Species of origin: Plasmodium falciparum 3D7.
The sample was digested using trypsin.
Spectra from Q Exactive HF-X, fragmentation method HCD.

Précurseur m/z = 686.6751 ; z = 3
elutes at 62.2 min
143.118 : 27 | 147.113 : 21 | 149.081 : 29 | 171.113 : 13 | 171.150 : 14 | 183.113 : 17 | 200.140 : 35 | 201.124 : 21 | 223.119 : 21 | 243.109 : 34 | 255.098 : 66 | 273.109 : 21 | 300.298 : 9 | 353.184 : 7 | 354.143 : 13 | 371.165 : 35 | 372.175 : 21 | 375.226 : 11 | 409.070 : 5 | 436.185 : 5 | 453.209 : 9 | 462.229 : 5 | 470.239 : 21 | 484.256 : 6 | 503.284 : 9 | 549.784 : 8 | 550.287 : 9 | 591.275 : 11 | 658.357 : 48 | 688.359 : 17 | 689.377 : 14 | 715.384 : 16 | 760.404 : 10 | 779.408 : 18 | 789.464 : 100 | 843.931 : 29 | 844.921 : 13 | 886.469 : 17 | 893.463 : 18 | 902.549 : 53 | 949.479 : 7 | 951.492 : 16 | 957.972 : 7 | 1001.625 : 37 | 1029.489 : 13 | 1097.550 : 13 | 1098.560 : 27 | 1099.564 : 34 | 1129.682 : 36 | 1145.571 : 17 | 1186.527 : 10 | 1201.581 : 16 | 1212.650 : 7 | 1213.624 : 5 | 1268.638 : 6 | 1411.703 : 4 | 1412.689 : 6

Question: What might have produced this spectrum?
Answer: [+42.0106]-TEVEQQRGSELTPWVEK, confident

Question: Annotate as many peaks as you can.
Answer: 255.098 (b2-H2O); 658.357 (y5); 843.931 (y14++); 147.113 (y1); 273.109 (b2); 372.175 (b3); 779.408 (y13++); 893.463 (y15++); 1145.571 (y10); 715.384 (y12++); 375.226 (y3); 1186.527 (b10); 957.972 (y16++); 949.479 (y16-NH3++); 484.256 (TPWV internal)

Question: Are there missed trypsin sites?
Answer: 1, namely after R7.

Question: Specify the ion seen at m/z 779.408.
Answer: At m/z 779.408: y13++, corresponding to the last 13 residues (QQRGSELTPWVEK), charge 2+.